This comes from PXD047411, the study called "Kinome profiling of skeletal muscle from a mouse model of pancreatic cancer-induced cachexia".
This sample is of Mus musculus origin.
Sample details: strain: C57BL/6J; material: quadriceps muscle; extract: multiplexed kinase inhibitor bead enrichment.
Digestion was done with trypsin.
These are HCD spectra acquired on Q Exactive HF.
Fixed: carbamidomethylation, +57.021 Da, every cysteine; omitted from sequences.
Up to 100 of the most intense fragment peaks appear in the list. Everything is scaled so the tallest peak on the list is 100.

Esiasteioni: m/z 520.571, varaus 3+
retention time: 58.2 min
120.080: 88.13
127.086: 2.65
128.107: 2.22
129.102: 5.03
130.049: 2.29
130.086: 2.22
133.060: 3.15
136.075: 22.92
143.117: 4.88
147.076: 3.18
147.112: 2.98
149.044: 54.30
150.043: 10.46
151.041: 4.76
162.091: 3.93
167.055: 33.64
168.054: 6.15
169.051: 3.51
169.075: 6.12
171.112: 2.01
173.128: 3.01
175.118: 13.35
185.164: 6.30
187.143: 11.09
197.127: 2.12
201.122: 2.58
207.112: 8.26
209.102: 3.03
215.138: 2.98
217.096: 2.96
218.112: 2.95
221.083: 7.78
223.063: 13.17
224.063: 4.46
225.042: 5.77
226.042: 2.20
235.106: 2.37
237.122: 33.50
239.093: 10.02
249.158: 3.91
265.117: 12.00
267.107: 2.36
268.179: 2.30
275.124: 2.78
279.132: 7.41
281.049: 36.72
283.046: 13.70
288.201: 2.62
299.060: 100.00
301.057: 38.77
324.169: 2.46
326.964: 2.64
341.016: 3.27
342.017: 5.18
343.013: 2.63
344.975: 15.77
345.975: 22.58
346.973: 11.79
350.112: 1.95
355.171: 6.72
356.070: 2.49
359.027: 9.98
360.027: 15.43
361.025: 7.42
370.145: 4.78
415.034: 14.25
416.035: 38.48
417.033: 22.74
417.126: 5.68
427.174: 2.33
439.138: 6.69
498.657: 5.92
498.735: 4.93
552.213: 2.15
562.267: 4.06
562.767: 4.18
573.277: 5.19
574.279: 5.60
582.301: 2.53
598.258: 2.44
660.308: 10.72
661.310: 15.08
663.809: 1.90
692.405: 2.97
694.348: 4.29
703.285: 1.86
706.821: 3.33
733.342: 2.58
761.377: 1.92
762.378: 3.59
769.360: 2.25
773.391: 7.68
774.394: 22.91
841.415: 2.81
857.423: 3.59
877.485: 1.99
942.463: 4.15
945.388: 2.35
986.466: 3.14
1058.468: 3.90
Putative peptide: FSAMHEFQNLHAQ (0.90)
Mods: none | Molecular formula: C69H98N20O20S | Backbone bonds with an ion: 9 of 12 | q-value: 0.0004 | Protein match: Glycogen [starch] synthase, muscle (Gys1, Q9Z1E4) | Protein positions: 287-299 | Species: Mus musculus | Measured neutral mass: 1558.691 Da | Stretches of unproven order: A3-M4, F7-Q8, N9-L10
Peaks accounted for: 147.076 y(1) | 218.112 y(2) | 355.171 y(3) | 582.301 y(5) | 857.423 y(7) | 986.466 y(8) | 562.267 y(9)(2+) | 706.821 y(12)(2+) | 235.106 b(2) | 703.285 b(6) | 130.049 y(1)-NH3 | 217.096 b(2)-H2O | 207.112 a(2) | 120.080 immonium F | 562.767 y(9)(2+) iso1